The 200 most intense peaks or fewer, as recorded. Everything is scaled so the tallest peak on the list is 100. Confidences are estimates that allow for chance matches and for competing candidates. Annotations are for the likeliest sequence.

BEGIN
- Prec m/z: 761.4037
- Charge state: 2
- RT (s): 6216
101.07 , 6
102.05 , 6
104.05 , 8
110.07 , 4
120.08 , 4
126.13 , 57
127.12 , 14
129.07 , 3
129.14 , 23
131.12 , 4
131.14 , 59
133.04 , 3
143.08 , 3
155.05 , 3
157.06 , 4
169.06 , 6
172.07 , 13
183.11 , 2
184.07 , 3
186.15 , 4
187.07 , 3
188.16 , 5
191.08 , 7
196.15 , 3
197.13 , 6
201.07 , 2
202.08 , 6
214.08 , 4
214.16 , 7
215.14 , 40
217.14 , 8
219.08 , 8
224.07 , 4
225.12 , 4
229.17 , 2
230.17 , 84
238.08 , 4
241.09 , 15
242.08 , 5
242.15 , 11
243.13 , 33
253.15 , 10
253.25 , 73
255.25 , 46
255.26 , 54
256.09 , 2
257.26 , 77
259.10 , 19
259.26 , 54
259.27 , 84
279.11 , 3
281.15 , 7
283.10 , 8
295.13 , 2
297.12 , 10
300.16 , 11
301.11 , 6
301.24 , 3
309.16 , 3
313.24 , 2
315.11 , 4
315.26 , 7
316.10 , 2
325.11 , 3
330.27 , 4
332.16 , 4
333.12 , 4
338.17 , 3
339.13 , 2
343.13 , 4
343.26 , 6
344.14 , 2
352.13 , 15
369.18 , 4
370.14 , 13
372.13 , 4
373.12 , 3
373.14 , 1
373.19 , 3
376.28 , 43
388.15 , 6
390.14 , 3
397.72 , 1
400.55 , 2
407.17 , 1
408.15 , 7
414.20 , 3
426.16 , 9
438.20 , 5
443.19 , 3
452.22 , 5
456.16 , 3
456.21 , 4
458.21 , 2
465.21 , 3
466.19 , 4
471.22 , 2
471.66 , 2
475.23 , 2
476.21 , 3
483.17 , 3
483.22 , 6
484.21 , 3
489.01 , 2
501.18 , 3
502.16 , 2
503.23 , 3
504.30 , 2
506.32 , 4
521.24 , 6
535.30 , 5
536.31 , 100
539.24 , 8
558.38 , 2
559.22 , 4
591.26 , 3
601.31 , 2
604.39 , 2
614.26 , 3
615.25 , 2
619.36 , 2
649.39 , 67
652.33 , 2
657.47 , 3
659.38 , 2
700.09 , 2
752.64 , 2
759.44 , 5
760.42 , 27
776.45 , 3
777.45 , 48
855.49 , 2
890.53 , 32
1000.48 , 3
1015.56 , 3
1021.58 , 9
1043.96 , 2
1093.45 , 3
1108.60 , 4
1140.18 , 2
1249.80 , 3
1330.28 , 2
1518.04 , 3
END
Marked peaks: 376.28 y1 +K[TMT6plex] | 536.31 y2 +C[Carbamidomethyl] | 649.39 y3 +I | 777.45 y4 +Q | 890.53 y5 +L | 1021.58 y6 +M | 1108.60 y7 +S | 243.13 b2 +LE | 300.16 b3 +G | 414.20 b4 +N | 759.44 y4-H2O | 225.12 b2-H2O | 483.22 b5-H2O | 484.21 b5-NH3 | 614.26 b6-H2O | 615.25 b6-NH3 | 215.14 a2 | 241.09 internal GNS-H2O | 259.10 internal GNS | 283.10 internal EGN-H2O | 301.11 internal EGN | 315.11 internal NSM-H2O | 332.16 internal SML | 333.12 internal NSM | 373.19 internal MLQ | 388.15 internal EGNS | 390.14 internal GNSM | 101.07 immonium Q | 102.05 immonium E | 104.05 immonium M | 133.04 immonium C(cam) | 230.17 intact tag | 126.13 tag reporter | 127.12 tag reporter | 129.14 tag reporter | 131.14 tag reporter
Best candidate: LEGNSMLQIC[Carbamidomethyl]K[TMT6plex] (firm, 99%)
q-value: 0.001
Source protein: Apple domain-containing protein (MGAL_10B049696, A0A8B6CCQ6)
Organism: Mytilus galloprovincialis
Residues the ladder does not order: L1-E2

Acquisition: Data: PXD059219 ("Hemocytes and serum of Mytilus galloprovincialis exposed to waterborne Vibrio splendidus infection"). Sampled organism(s): Mytilus galloprovincialis. Experimental condition: run type: fraction series; material: hemocytes; tmt mix: 5 control and 5 Vibrio splendidus infected pools; fraction: high pH fraction 4. The digesting enzyme was trypsin. These spectra were measured on LTQ Orbitrap Elite.